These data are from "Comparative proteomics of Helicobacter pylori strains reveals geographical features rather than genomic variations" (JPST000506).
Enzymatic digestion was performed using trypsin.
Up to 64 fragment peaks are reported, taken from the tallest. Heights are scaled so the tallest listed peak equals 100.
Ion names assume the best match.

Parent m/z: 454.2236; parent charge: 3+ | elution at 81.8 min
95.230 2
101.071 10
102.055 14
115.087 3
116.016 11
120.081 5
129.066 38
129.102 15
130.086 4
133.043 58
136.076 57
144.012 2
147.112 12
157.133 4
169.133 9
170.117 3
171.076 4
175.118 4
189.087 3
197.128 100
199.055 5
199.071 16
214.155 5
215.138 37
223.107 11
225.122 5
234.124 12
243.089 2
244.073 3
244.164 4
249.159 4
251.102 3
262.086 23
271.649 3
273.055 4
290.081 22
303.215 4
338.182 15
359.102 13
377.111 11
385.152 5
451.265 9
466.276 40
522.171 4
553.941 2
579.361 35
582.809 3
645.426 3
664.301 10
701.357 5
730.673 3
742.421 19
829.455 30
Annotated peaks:
133.043	C(cam) immonium
136.076	Y immonium
466.276	y3
215.138	a2
579.361	y4
829.455	y6
742.421	y5
129.102	y1-H2O
102.055	a1
359.102	C(+57.02)ES-H2O internal
147.112	y1
377.111	C(+57.02)ES internal
385.152	b3-H2O
225.122	b2-H2O
130.086	y1-NH3
303.215	y2
First choice: EIC(+57.02)ESYIYRK [99%]
Theoretical neutral mass: 1359.6493 Da; Precursor mass error: -0.2 ppm; Bonds covered: 6 of 9; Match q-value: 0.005; Protein's organism: Helicobacter pylori